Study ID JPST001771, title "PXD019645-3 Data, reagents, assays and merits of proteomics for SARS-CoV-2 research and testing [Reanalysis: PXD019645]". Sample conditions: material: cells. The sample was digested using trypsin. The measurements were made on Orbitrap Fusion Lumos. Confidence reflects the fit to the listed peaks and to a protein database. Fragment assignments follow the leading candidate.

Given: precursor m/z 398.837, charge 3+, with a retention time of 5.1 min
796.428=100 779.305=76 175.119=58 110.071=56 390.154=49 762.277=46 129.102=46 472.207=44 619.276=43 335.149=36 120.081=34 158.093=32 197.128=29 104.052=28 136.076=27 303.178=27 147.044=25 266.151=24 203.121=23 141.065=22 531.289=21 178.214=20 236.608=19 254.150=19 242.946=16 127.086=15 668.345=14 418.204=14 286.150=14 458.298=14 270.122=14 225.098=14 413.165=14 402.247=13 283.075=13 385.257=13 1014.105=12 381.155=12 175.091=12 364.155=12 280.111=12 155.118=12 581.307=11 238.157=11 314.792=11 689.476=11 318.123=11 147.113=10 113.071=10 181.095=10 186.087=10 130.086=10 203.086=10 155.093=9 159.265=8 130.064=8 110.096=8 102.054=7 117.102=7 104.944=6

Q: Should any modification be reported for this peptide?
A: Yes, specifically carbamidomethylation on C5 and carbamidomethylation on C8.

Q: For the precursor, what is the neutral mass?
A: M = (m/z − 1.00728) × 3 = 1193.489 Da.

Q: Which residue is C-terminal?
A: Arginine (R)

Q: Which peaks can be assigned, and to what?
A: 104.052 is immonium M; 110.071 is immonium H; 120.081 is immonium F; 158.093 is a2; 175.091 is internal AM-CO; 175.119 is y1; 186.087 is b2; 203.086 is internal AM; 236.608 is y3^2; 318.123 is y2-NH3; 335.149 is y2; 390.154 is y5^2; 472.207 is y3; 619.276 is y4; 762.277 is y5-NH3; 779.305 is y5

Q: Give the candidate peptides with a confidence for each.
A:
  NAMVC[+57.0215]FHC[+57.0215]R (99%)